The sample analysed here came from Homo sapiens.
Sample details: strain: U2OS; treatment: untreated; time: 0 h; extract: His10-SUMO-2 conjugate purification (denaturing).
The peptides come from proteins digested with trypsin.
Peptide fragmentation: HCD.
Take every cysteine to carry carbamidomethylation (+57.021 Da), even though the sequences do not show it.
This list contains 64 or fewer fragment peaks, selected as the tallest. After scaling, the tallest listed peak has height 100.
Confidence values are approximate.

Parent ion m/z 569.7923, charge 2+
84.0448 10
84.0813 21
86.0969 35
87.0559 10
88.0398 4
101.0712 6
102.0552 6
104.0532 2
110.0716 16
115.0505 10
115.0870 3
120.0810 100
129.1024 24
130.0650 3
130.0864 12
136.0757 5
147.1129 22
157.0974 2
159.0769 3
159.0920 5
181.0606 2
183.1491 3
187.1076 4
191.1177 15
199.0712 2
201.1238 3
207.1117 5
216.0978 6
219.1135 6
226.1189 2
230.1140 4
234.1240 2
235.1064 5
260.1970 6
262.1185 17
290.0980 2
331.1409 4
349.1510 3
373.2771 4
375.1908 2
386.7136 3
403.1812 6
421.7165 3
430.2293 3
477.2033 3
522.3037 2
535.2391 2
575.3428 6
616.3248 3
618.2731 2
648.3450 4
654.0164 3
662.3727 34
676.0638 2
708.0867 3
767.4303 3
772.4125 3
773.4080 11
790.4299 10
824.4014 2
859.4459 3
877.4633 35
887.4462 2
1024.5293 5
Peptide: [Carbamyl]-AFSQSSDLIK
Posterior probability: 0.99
PTMs: carbamylation on the N-terminus
Formula: C49H79N13O18
Calculated mass: 1137.5666 Da
Precursor error: +3.0 ppm
Matched intensity: 77%
From protein: Zinc finger protein 768 (ZNF768, Q9H5H4)
Species: Homo sapiens
Measured neutral mass: 1137.570 Da
Matched peaks:
84.0448 10 Q-NH3 immonium
84.0813 21 K-NH3 immonium
86.0969 35 L/I immonium
87.0559 10 a1
88.0398 4 D immonium
101.0712 6 Q immonium
102.0552 6 ?
104.0532 2 ?
110.0716 16 ?
115.0505 10 b1
115.0870 3 ?
120.0810 100 F immonium
129.1024 24 y1-H2O
130.0650 3 ?
130.0864 12 y1-NH3
136.0757 5 ?
147.1129 22 y1
157.0974 2 ?
159.0769 3 ?
159.0920 5 ?
181.0606 2 ?
183.1491 3 ?
187.1076 4 ?
191.1177 15 ?
199.0712 2 ?
201.1238 3 ?
207.1117 5 int(FS-CO)
216.0978 6 int(SQ)
219.1135 6 ?
226.1189 2 ?
230.1140 4 ?
234.1240 2 a2
235.1064 5 int(FS)
260.1970 6 y2
262.1185 17 b2
290.0980 2 int(SSD)
331.1409 4 b3-H2O
349.1510 3 b3
373.2771 4 y3
375.1908 2 ?
386.7136 3 y7-H2O++
403.1812 6 int(SSDL)
421.7165 3 ?
430.2293 3 y8-H2O++
477.2033 3 ?
522.3037 2 ?
535.2391 2 ?
575.3428 6 y5
616.3248 3 ?
618.2731 2 ?
648.3450 4 ?
654.0164 3 ?
662.3727 34 y6
676.0638 2 ?
708.0867 3 ?
767.4303 3 ?
772.4125 3 ?
773.4080 11 y7-NH3
790.4299 10 y7
824.4014 2 ?
859.4459 3 y8-H2O
877.4633 35 y8
887.4462 2 ?
1024.5293 5 y9